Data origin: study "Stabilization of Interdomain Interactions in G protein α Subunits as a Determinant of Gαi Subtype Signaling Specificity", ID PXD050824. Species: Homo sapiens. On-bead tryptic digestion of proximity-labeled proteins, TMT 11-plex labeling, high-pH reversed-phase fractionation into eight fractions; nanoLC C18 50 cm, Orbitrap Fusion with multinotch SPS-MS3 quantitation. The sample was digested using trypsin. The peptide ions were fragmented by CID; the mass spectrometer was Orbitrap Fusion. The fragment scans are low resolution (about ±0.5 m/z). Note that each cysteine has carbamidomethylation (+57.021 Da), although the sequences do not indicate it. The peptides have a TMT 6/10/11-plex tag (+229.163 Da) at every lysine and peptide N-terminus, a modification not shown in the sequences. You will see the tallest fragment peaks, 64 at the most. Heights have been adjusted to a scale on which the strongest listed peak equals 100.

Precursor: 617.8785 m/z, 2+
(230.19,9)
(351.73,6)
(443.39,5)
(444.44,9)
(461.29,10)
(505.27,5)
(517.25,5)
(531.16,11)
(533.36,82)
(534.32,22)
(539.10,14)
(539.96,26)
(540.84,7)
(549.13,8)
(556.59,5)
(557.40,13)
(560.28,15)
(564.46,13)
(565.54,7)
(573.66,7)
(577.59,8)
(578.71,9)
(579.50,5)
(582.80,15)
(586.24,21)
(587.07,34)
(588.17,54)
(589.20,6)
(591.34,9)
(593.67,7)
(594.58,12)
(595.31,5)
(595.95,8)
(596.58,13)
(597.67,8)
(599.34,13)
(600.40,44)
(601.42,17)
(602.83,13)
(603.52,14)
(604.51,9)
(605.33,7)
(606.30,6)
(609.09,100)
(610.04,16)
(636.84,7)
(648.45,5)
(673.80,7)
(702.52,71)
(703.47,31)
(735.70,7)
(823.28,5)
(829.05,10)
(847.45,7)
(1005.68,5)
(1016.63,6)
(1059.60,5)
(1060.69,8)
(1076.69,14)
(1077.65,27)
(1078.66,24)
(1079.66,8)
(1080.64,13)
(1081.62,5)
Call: KDSLGTR
Match confidence: favoured
Alternatives: none in contention
Marked peaks:
(230.19,9) (unknown)
(351.73,6) (unknown)
(443.39,5) (unknown)
(444.44,9) (unknown)
(461.29,10) (unknown)
(505.27,5) (unknown)
(517.25,5) (unknown)
(531.16,11) (b6²⁺)
(533.36,82) (y5)
(534.32,22) (y5 isotope)
(539.10,14) (unknown)
(539.96,26) (unknown)
(540.84,7) (unknown)
(549.13,8) (unknown)
(556.59,5) (unknown)
(557.40,13) (unknown)
(560.28,15) (unknown)
(564.46,13) (unknown)
(565.54,7) (unknown)
(573.66,7) (unknown)
(577.59,8) (unknown)
(578.71,9) (unknown)
(579.50,5) (unknown)
(582.80,15) (unknown)
(586.24,21) (unknown)
(587.07,34) (unknown)
(588.17,54) (unknown)
(589.20,6) (unknown)
(591.34,9) (unknown)
(593.67,7) (unknown)
(594.58,12) (unknown)
(595.31,5) (unknown)
(595.95,8) (unknown)
(596.58,13) (unknown)
(597.67,8) (unknown)
(599.34,13) (unknown)
(600.40,44) (unknown)
(601.42,17) (unknown)
(602.83,13) (unknown)
(603.52,14) (unknown)
(604.51,9) (unknown)
(605.33,7) (unknown)
(606.30,6) (unknown)
(609.09,100) (prec-H2O²⁺)
(610.04,16) (unknown)
(636.84,7) (unknown)
(648.45,5) (y6)
(673.80,7) (unknown)
(702.52,71) (b2)
(703.47,31) (b2 isotope)
(735.70,7) (unknown)
(823.28,5) (unknown)
(829.05,10) (unknown)
(847.45,7) (unknown)
(1005.68,5) (unknown)
(1016.63,6) (unknown)
(1059.60,5) (unknown)
(1060.69,8) (b6)
(1076.69,14) (unknown)
(1077.65,27) (unknown)
(1078.66,24) (unknown)
(1079.66,8) (unknown)
(1080.64,13) (unknown)
(1081.62,5) (unknown)